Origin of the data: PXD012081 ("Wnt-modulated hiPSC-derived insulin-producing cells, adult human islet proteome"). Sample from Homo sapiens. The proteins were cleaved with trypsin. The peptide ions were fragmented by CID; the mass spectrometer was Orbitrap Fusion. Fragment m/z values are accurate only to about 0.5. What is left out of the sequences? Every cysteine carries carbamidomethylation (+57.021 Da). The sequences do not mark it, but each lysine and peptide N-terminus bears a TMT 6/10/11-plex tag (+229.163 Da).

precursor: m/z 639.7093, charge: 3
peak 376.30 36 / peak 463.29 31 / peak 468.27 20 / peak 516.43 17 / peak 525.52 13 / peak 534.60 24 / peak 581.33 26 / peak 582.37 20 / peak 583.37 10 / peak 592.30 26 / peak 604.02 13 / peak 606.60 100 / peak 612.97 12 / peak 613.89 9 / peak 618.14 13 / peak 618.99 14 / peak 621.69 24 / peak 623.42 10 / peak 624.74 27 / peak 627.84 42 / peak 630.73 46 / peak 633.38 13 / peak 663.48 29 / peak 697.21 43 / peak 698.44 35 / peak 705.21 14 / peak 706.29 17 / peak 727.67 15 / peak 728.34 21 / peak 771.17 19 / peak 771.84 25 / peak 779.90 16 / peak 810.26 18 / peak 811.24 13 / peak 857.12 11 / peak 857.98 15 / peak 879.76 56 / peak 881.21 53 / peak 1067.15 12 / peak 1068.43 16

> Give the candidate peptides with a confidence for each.
LNPPTPSIYLESK
Confidence: firm

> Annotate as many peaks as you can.
376.30 (y1+); 463.29 (y2+); 516.43 (b8-H2O++); 525.52 (b8++); 592.30 (y3+); 606.60 (b9++); 623.42 (a4+); 633.38 (b4-H2O+); 663.48 (b10++); 705.21 (y4+); 728.34 (b11++); 771.84 (b12++); 1068.43 (y7+)

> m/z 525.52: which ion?
m/z 525.52, ion b8++, the first 8 residues (LNPPTPSI), charge 2+.

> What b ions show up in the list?
b8, b9, b10, b11 and b12.